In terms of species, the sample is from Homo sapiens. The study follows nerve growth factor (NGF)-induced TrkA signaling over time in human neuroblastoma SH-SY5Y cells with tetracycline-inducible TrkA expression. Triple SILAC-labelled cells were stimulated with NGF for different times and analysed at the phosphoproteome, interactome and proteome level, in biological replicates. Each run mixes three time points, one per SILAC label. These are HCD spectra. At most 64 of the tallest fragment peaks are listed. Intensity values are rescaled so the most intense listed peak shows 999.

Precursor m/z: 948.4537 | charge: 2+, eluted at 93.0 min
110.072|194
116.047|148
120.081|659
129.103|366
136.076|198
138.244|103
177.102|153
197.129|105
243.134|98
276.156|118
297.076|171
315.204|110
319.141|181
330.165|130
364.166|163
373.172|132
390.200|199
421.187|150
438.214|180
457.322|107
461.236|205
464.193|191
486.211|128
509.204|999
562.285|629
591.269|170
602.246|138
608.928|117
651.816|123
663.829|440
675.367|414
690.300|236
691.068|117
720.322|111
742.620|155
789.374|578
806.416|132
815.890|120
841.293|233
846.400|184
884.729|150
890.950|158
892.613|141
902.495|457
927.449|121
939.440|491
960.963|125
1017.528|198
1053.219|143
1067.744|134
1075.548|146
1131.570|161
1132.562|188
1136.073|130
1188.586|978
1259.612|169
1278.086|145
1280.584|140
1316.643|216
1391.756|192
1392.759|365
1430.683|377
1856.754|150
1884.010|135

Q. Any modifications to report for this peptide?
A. No modification to report.

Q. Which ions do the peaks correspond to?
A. {"276.156": "y2 +EK", "390.200": "y3 +N", "461.236": "y4 +A", "562.285": "y5 +T", "675.367": "y6 +L", "902.495": "y9 +GGI", "1017.528": "y10 +D", "1131.570": "y12 +GG", "1188.586": "y13 +G", "1259.612": "y14 +A", "1316.643": "y15 +G", "1430.683": "y17 +GG", "789.374": "y18²⁺ +F", "846.400": "y20²⁺ +GG", "319.141": "b4", "129.103": "y1-H2O", "373.172": "y3-NH3", "690.300": "b9-H2O", "177.102": "a2", "939.440": "prec-H2O²⁺", "120.081": "F immonium"}

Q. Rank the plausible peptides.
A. GFGGFGGGAGGGDGGILTANEK 0.99